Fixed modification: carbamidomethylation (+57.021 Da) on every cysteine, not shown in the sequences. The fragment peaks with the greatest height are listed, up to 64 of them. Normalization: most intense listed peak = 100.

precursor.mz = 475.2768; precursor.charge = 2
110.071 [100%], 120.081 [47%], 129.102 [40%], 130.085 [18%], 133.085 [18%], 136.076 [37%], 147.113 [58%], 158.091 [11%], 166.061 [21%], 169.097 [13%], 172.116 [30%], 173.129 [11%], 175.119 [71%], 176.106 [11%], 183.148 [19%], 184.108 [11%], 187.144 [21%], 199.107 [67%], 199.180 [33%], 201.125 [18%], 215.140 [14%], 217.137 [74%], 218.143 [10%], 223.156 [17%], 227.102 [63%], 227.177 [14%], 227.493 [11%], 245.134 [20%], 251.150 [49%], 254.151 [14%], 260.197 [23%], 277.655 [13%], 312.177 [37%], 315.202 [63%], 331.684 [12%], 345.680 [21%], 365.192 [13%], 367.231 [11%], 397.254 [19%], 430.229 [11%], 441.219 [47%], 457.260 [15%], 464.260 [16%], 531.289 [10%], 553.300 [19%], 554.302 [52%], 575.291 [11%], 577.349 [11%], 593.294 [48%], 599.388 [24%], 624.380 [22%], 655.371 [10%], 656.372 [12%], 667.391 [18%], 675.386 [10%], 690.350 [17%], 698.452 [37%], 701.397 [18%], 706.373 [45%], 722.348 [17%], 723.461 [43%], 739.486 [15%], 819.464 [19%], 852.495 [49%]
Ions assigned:
147.113 y1
260.197 y2
397.254 y3
624.380 y5
723.461 y6
852.495 y7
227.102 b2
553.300 b5
690.350 b6
345.680 b6 2+
129.102 y1-H2O
130.085 y1-NH3
199.107 a2
365.192 NLH internal
464.260 VNLH internal
110.071 immonium H
Likeliest peptide: PEVNLHIK
Confidence in the match: confident, 99%
Mods: none | Precursor mass error: -0.2 ppm | Intensity explained: 34% | Protein: UDP-glucuronosyltransferase (UGT1A6, F6RHS8) | Position in protein: 62-69 | Protein's organism: Bos taurus | Measured neutral mass: 948.539 Da | Peptide ends: one end was not made by the enzyme

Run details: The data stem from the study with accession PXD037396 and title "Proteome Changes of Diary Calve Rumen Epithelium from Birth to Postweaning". The sample comes from Bos taurus. Experimental condition: strain: Holstein; material: rumen epithelium. The peptides result from digestion with trypsin. Which instrument and fragmentation? Q Exactive HF and HCD.